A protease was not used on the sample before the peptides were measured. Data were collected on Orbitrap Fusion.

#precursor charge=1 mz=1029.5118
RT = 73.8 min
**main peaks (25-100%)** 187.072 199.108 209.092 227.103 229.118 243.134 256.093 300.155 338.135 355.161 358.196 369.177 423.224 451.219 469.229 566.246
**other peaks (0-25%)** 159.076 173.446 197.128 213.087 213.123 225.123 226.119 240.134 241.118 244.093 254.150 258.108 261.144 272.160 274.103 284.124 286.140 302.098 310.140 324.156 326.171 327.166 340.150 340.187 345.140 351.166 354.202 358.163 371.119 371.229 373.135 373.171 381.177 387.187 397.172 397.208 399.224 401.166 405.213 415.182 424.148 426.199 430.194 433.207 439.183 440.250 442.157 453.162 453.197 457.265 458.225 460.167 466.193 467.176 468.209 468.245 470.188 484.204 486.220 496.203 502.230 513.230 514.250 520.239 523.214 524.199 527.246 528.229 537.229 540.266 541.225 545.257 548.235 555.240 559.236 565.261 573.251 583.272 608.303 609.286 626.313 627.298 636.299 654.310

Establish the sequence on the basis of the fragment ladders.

The uncharged mass of the precursor at m/z 1029.5118 (1+) is 1028.505 Da.

y series, read from the C-terminus, starting from water plus a proton (19.018):
y2 261.144: +242.126 = tentatively E + L/I, or K + N, order unknown
y3 358.196: +97.052 = P
y4 457.265: +99.069 = V
Last y ion to MH+: 572.25 = a gap, not read here

b ladder, read from the N-terminal end, beginning with a proton (1.007):
b 187.072: +186.065 = tentatively W, or A + D, or E + G, order unknown
b 300.155: +113.083 = L/I
b 415.182: +115.027 = D
b 486.220: +71.038 = A
b 573.251: +87.031 = S

What the steps support is <gap 186.065>LDASVP<gap 242.126>; they leave the rest open. Leu and Ile weigh the same, so both are written L.

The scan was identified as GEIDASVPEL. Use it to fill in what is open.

186.065: GE, 186.064 by calculation
242.126: EL, 242.127 by calculation
The peptide's calculated mass is 1028.503 Da.

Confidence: 0.99
Peaks accounted for:
a2	159.08
b2	187.07
y2-H2O	243.13
internal-DAS-H2O	256.09
y2	261.14
a3	272.16
internal-DAS	274.10
b3	300.16
internal-VPE	326.17
internal-EID-H2O	340.15
y3-H2O	340.19
internal-EID	358.16
y3	358.20
internal-DASV	373.17
a4	387.19
b4	415.18
y4	457.27
a5	458.23
b5-H2O	468.21
b5	486.22
a6	545.26
b6-H2O	555.24
b6	573.25
b7-H2O	654.31